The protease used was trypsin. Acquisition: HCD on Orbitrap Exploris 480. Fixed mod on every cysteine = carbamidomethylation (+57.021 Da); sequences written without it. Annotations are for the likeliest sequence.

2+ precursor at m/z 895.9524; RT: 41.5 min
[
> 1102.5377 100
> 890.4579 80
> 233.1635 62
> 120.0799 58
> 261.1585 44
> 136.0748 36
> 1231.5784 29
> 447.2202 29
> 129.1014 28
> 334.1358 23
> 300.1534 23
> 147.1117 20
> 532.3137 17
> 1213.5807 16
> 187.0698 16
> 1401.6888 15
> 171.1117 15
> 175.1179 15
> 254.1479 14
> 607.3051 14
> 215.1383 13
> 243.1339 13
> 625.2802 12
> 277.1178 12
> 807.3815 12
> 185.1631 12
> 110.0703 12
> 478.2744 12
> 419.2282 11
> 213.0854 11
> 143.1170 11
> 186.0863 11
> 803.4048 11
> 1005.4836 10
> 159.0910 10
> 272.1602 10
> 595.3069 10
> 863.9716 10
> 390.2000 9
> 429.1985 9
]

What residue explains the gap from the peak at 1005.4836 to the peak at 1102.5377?
Spacing 97.0541 -> proline (P), residue mass 97.0528.

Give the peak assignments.
120.0799  immonium F
129.1014  y1-H2O
143.1170  internal-GI-CO
147.1117  y1
171.1117  internal-GI
187.0698  internal-EG
213.0854  internal-PD
215.1383  internal-IE-CO
233.1635  a2
243.1339  internal-IE
261.1585  b2
277.1178  internal-FE
300.1534  internal-EGI
334.1358  internal-FEG
390.2000  b3
419.2282  a4
447.2202  b4
607.3051  y5
625.2802  internal-PDPSVE
890.4579  y8
1005.4836  y9
1102.5377  y10
1231.5784  y11
1401.6888  y13

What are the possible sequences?
LFEGIEPDPSVETVMK (almost certain)

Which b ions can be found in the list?
b2, b3 and b4.